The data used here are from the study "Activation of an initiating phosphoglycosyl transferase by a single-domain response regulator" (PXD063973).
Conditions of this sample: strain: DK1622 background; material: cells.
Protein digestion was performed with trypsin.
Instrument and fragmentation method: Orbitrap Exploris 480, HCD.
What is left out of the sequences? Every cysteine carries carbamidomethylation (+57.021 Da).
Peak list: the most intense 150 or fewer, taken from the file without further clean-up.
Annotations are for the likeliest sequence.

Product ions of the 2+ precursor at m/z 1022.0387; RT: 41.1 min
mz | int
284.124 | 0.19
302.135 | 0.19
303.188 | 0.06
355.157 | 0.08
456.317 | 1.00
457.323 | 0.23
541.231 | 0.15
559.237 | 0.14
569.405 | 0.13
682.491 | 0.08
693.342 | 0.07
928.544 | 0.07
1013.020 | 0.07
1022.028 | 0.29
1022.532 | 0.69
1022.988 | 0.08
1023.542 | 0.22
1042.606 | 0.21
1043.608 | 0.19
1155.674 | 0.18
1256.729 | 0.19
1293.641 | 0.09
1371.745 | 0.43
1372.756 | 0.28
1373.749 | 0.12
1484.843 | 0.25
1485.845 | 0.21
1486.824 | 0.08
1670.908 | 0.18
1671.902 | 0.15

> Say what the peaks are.
y4+ (456.317), y5+ (569.405), y6+ (682.491), y8+ (928.544), y9+ (1042.606), y10+ (1155.674), y11+ (1256.729), y12+ (1371.745), y13+ (1484.843), y15+ (1670.908), b3+ (302.135), b6+ (559.237), b3-H2O+ (284.124), b4-H2O+ (355.157), b6-H2O+ (541.231), prec-H2O++ (1013.020), y4+ iso1 (457.323), y9+ iso1 (1043.608), y12+ iso1 (1372.756), y12+ iso2 (1373.749), y13+ iso1 (1485.845), y15+ iso1 (1671.902)

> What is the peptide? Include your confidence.
1. ATEAGELDTLNDMLLPLVK (prob. 0.99)

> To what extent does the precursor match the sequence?
Since the calculated m/z is 1022.0376, the error works out to +1.1 ppm.

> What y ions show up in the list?
y4, y5, y6, y8, y9, y10, y11, y12, y13 and y15.

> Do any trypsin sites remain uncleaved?
Zero.